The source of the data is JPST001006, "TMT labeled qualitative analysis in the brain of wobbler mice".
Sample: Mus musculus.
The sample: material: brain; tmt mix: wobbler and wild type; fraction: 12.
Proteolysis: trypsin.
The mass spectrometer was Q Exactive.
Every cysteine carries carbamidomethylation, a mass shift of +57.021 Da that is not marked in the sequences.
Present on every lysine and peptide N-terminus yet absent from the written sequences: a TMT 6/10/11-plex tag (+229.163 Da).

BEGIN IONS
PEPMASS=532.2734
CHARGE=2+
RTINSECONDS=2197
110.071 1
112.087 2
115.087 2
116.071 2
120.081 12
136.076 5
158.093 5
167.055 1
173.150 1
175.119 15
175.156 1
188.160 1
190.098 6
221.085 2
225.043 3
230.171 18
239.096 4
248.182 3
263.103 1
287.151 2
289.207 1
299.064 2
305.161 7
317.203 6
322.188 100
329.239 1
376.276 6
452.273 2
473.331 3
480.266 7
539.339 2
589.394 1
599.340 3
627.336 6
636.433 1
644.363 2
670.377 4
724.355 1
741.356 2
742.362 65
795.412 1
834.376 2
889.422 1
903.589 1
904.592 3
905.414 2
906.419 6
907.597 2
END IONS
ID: SHSNSFR
Probability correct: 0.70
Runners-up: none of these - 0.30
Precursor neutral mass: 1062.532 Da
Peak annotations: {"322.19": "y2", "742.36": "b5", "230.17": "whole tag", "175.12": "y1", "120.08": "imm(F)", "305.16": "y2-NH3", "317.20": "b1", "158.09": "y1-NH3", "112.09": "imm(R-NH3)", "289.21": "a1", "724.36": "b5-H2O", "110.07": "imm(H)"}